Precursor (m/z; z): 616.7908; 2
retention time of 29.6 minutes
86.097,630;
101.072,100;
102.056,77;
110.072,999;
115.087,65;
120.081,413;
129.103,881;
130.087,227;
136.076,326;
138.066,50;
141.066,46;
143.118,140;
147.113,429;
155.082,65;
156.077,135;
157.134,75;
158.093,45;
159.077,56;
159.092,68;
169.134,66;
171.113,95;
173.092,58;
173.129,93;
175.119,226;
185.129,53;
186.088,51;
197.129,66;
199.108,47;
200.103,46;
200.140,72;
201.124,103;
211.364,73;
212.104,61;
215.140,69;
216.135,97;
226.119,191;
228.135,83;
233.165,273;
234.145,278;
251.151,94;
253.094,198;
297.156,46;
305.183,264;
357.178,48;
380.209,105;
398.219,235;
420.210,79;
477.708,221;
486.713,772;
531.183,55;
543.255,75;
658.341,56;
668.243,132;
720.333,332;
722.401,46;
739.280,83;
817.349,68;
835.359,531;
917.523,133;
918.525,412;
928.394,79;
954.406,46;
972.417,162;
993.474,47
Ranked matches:
1. FLHDGGWDASK: very high
Mass error: +3.9 ppm
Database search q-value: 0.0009
Neutral mass: 1231.567 Da
Order taken from the database: G5-W7
What each peak is:
86.097,630 [imm(L/I)];
101.072,100 [unassigned];
102.056,77 [unassigned];
110.072,999 [imm(H)];
115.087,65 [unassigned];
120.081,413 [imm(F)];
129.103,881 [y1-H2O];
130.087,227 [y1-NH3];
136.076,326 [unassigned];
138.066,50 [unassigned];
141.066,46 [int(AS-H2O)];
143.118,140 [unassigned];
147.113,429 [y1];
155.082,65 [unassigned];
156.077,135 [unassigned];
157.134,75 [unassigned];
158.093,45 [unassigned];
159.077,56 [int(AS)];
159.092,68 [imm(W)];
169.134,66 [unassigned];
171.113,95 [unassigned];
173.092,58 [unassigned];
173.129,93 [unassigned];
175.119,226 [unassigned];
185.129,53 [unassigned];
186.088,51 [unassigned];
197.129,66 [unassigned];
199.108,47 [unassigned];
200.103,46 [unassigned];
200.140,72 [unassigned];
201.124,103 [unassigned];
211.364,73 [unassigned];
212.104,61 [unassigned];
215.140,69 [unassigned];
216.135,97 [y2-H2O];
226.119,191 [unassigned];
228.135,83 [unassigned];
233.165,273 [a2];
234.145,278 [y2];
251.151,94 [int(LH)];
253.094,198 [int(HD)];
297.156,46 [unassigned];
305.183,264 [y3];
357.178,48 [unassigned];
380.209,105 [b3-H2O];
398.219,235 [b3];
420.210,79 [y4];
477.708,221 [y9-H2O^2];
486.713,772 [y9^2];
531.183,55 [unassigned];
543.255,75 [y10^2];
658.341,56 [unassigned];
668.243,132 [unassigned];
720.333,332 [y7];
722.401,46 [unassigned];
739.280,83 [unassigned];
817.349,68 [y8-H2O];
835.359,531 [y8];
917.523,133 [unassigned];
918.525,412 [unassigned];
928.394,79 [b8];
954.406,46 [y9-H2O];
972.417,162 [y9];
993.474,47 [unassigned]

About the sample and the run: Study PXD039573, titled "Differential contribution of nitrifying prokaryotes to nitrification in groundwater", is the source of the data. Sample details: material: groundwater filter biomass (0.2 µm); setting: karstic carbonate rock aquifer groundwater; extract: phenol-chloroform protein extract, in-gel tryptic digest. The digestion used trypsin. Acquired on Q Exactive HF with HCD.